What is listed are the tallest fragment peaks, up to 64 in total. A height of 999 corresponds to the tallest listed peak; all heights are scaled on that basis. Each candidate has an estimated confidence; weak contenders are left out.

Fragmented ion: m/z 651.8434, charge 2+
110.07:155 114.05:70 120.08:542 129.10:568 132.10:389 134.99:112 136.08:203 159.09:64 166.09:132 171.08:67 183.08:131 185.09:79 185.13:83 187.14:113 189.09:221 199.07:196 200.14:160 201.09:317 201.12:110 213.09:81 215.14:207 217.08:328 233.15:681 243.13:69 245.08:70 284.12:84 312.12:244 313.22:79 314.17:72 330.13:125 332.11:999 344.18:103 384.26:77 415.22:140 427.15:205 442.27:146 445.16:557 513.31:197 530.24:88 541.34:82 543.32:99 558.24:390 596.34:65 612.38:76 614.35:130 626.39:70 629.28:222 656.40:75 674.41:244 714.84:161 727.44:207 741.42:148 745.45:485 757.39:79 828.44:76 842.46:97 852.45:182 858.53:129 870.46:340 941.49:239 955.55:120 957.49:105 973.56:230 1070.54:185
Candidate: [Acetyl]-ASEDIAKLAETL - 99%
PTMs: acetylation on the N-terminus; Molecular formula: C56H95N13O22; Monoisotopic mass: 1301.6715 Da; Error: +0.6 ppm; Share of listed intensity explained: 71%; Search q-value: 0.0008; Taxon: Homo sapiens; Stretches of unproven order: K7-L8
Peak labels:
internal SED 332.11
y2 233.15
b4 445.16
y7 745.45
b5 558.24
y1 132.10
b8 870.46
internal SE 217.08
b2 201.09
y6 674.41
b3-H2O 312.12
b9 941.49
y9 973.56
b6 629.28
internal SE-CO 189.09
y2-H2O 215.14
y7-H2O 727.44
b4-H2O 427.15
internal SE-H2O 199.07
b10 1070.54
b8-H2O 852.45
internal AK 200.14
internal KLAE 442.27
y4-H2O 415.22
b2-H2O 183.08
y8 858.53
b3 330.13
y9-H2O 955.55
y3-H2O 344.18
a8 842.46
a5 530.24
internal IA 185.13
internal IAK 313.22
internal AKLA 384.26
y6-H2O 656.40
internal LAE 314.17
b1 114.05
internal ED 245.08

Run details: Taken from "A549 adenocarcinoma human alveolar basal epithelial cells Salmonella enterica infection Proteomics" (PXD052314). Species in the dataset: Escherichia coli and Homo sapiens. Recorded for this sample: strain: A549; material: cells. The peptides were analyzed without enzymatic digestion. Spectra from Orbitrap Exploris 480, fragmentation method HCD.